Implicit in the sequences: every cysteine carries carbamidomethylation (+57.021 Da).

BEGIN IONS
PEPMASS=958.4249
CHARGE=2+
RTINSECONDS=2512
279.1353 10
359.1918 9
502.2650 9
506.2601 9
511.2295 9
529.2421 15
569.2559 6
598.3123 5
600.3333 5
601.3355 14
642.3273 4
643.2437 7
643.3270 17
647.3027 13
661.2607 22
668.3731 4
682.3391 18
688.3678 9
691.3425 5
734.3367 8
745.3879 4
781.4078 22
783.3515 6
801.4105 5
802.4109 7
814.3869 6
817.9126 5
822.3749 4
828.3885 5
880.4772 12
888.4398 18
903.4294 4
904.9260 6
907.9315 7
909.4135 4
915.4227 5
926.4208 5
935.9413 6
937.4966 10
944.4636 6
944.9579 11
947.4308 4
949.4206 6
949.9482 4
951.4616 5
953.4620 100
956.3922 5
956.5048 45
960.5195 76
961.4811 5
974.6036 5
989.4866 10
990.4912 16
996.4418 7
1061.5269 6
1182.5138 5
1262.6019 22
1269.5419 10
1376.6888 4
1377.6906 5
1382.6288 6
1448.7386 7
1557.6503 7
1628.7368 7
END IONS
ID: SDALM[Oxidation]LSGESAM[Oxidation]GQFPDK (fairly high)
Mods: oxidation on M5 and oxidation on M12 | Elemental formula: C79H126N20O31S2 | Calculated mass: 1914.8339 Da | Precursor mass error: +0.7 ppm | Matched intensity: 13% | Neutral mass: 1914.835 Da
Fragment matches:
m/z 647.30: b6
m/z 1269.54: y12
m/z 359.19: y3
m/z 506.26: y4
m/z 734.34: b7
m/z 996.44: y9
m/z 1557.65: b15
m/z 949.42: prec-H2O++
m/z 1382.63: y13
m/z 691.34: y6
m/z 1182.51: y11
m/z 926.42: prec-CH4SO++
m/z 909.41: y8

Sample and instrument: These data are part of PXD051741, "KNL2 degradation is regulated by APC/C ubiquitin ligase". The material is from Arabidopsis thaliana. The protease used was trypsin. Instrument: maXis.